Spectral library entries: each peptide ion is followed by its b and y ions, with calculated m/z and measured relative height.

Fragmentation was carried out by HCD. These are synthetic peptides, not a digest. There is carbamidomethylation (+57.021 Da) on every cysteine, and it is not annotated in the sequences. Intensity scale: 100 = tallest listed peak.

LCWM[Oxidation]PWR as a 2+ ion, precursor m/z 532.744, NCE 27
175.119/8 = y1
274.122/48 = b2
361.198/1 = y2
396.187/8 = y5(2+)
458.251/53 = y3
460.201/10 = b3
476.202/30 = y6(2+)
605.286/23 = y4
607.237/7 = b4
791.366/100 = y5
951.396/21 = y6

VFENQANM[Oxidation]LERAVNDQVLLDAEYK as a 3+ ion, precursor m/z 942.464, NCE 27
147.113/13 = y1
247.144/100 = b2
310.176/57 = y2
376.187/33 = b3
439.219/14 = y3
490.230/17 = b4
510.256/54 = y4
618.288/23 = b5
625.283/52 = y5
674.819/25 = b11(2+)
689.325/16 = b6
710.338/33 = b12(2+)
738.367/54 = y6
739.380/22 = y13(2+)
759.872/6 = b13(2+)
816.894/6 = b14(2+)
817.431/26 = y14(2+)
851.451/93 = y7
874.407/6 = b15(2+)
881.952/20 = y15(2+)
938.494/16 = y16(2+)
950.404/7 = b8
950.519/35 = y8
987.971/7 = b17(2+)
1012.012/17 = y17(2+)
1069.033/39 = y18(2+)
1078.578/23 = y9
1104.552/64 = y19(2+)
1168.581/12 = y20(2+)
1192.530/4 = b10
1193.605/35 = y10
1194.087/33 = b21(2+)
1225.603/35 = y21(2+)
1258.608/32 = b22(2+)
1290.124/33 = y22(2+)
1307.648/64 = y11
1363.658/4 = y23(2+)
1406.716/9 = y12
1419.669/7 = b12
1477.753/4 = y13
1518.737/9 = b13
1633.854/3 = y14

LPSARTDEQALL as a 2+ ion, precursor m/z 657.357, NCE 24
132.102/3 = y1
211.144/3 = b2
245.186/19 = y2
316.223/2 = y3
499.749/17 = b9(2+)
535.267/100 = b10(2+)
591.809/32 = b11(2+)
600.815/9 = y11(2+)
741.389/1 = b7
870.432/2 = b8
998.490/5 = b9
1069.527/25 = b10
1103.569/3 = y10
1182.611/3 = b11
1200.622/1 = y11

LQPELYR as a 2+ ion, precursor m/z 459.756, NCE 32
175.119/7 = y1
242.150/14 = b2
338.182/3 = y2
339.184/16 = y5(2+)
451.266/13 = y3
580.309/9 = y4
677.362/100 = y5

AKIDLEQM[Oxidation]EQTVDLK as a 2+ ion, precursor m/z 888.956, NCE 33
147.113/51 = y1
200.139/99 = b2
260.197/100 = y2
313.223/46 = b3
375.224/69 = y3
428.250/51 = b4
474.292/23 = y4
541.334/21 = b5
575.340/33 = y5
652.314/10 = b11(2+)
670.377/24 = b6
703.398/12 = y6
759.361/5 = b13(2+)
789.390/5 = y13(2+)
798.436/20 = b7
832.441/25 = y7
853.438/14 = y14(2+)
945.471/8 = b8
979.477/23 = y8
1074.514/13 = b9
1107.535/21 = y9
1202.572/9 = b10
1236.578/34 = y10
1303.620/8 = b11
1349.662/18 = y11
1402.688/6 = b12
1464.689/33 = y12
1517.715/19 = b13
1577.773/18 = y13

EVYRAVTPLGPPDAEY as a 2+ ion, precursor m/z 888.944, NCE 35
182.081/18 = y1
229.118/6 = b2
548.283/14 = b4
594.241/19 = y5
619.320/16 = b5
691.293/81 = y6
718.388/28 = b6
748.315/17 = y7
819.436/60 = b7
958.452/18 = y9
1029.573/55 = b9
1086.594/100 = b10
1183.647/5 = b11
1385.706/5 = y13
1395.727/14 = b13